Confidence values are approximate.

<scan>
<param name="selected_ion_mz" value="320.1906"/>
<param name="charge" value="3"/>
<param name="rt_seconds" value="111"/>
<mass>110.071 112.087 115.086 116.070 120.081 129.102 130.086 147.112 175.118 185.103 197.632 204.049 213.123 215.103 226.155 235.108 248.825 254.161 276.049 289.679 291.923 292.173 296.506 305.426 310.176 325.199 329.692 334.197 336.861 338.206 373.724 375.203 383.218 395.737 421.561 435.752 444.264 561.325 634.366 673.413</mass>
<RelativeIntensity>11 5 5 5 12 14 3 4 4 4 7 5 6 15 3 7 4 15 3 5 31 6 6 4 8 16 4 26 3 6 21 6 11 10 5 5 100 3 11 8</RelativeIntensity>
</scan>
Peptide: APRPARPPP
Certainty: 99%
PTMs: none; Molecular formula: C43H71N15O10; Monoisotopic mass: 957.5508 Da; Cleavages seen: 6 of 8; Protein match: Maestro heat-like repeat-containing protein family member 6 (MROH6, A6NGR9); Position in protein: 687-695; Measured neutral mass: 957.550 Da
Identified fragments: 112.087 immonium R-NH3; 116.070 y1; 213.123 y2; 254.161 internal-PR; 310.176 y3; 325.199 b3; 373.724 b7^2; 395.737 y7^2; 435.752 y8-NH3^2; 444.264 y8^2; 634.366 y6

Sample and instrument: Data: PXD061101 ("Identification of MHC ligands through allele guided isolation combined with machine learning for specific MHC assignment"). The sample analysed here came from Homo sapiens. W6/32 immunoprecipitation of MHC class I from CHAPS lysates, TFA elution, split onto C18 Sep-Pak with 5/20/35/50% ACN or sequential elution, C18 desalting; nanoLC (EASY-nLC 1200, C18-AQ, 44 min) on Orbitrap Exploris 480 / Q Exactive, DDA. The sample: strain: LP-1; material: cell line MHC class I immunopeptides; extract: sequential acetonitrile elution (mix). No protease step here; the peptides were measured undigested. The data were collected using HCD fragmentation.